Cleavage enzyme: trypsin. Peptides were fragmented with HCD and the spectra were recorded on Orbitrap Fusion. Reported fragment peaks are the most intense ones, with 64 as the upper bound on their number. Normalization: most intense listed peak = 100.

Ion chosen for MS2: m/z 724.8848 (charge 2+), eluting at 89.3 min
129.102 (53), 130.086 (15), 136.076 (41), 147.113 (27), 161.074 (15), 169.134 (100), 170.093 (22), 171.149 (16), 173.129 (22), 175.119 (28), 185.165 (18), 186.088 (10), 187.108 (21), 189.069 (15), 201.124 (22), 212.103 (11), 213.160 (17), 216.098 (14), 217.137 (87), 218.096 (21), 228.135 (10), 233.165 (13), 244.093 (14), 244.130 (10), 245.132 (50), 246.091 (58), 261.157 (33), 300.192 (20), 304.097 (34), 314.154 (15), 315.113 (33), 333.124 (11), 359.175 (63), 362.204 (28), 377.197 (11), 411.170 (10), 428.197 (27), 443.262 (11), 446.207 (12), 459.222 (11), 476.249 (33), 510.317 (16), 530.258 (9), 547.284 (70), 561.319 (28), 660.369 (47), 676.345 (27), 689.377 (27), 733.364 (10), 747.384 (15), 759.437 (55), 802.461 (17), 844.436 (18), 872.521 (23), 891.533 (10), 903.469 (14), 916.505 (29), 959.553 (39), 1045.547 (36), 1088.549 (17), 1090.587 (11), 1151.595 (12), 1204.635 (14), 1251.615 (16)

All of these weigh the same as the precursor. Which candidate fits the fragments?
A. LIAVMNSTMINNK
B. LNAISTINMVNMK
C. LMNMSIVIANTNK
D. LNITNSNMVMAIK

LMNMSIVIANTNK (C). Matched b and y ions by option: 2 for A, 2 for B, 13 for C and 2 for D.

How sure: 99%
Identified fragments:
| m/z | ion |
|---|---|
| 217.137 | a2 |
| 547.284 | y5 |
| 359.175 | b3 |
| 759.437 | y7 |
| 129.102 | y1-H2O |
| 245.132 | b2 |
| 660.369 | y6 |
| 959.553 | y9 |
| 261.157 | y2 |
| 476.249 | y4 |
| 315.113 | int(NMS-H2O) |
| 362.204 | y3 |
| 147.113 | y1 |
| 872.521 | y8 |
| 300.192 | int(SIV) |
| 130.086 | y1-NH3 |
| 1204.635 | y11 |
| 446.207 | int(NMSI) |
| 333.124 | int(NMS) |
| 1090.587 | y10 |
| 459.222 | y4-NH3 |
| 244.130 | y2-NH3 |
| 530.258 | y5-NH3 |